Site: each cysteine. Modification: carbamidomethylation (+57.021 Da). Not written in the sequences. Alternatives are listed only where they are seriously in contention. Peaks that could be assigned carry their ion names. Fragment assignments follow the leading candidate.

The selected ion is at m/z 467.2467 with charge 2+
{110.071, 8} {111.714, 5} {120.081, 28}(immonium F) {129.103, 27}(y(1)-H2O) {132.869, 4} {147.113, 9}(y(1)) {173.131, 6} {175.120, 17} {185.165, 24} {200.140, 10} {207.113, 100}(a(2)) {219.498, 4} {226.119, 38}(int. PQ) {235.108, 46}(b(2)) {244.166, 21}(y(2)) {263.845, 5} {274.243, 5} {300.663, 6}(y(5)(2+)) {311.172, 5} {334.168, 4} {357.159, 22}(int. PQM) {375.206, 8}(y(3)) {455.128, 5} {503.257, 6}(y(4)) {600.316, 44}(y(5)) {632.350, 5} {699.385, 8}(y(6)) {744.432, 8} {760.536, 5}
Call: SFVPQMPK - secure, 99%
PTMs: none
Elemental formula: C43H68N10O11S
Mass error: -0.1 ppm
Explained intensity: 75%
Bond coverage: 6 of 7
Protein match: Kinesin-like protein KIF13B (KIF13B, Q9NQT8)
Position in protein: 1456-1463
Protein's organism: Homo sapiens
Neutral mass: 932.479 Da
Stretches of unproven order: S1-F2

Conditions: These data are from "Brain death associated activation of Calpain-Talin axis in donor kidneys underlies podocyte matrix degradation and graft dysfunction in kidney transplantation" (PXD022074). The sample is from Homo sapiens. Sample conditions: run type: fraction series; material: kidney cortex biopsy, pooled; fraction: gel slice 05. The protein sample was treated with trypsin for digestion. Note that the instrument was Q Exactive HF.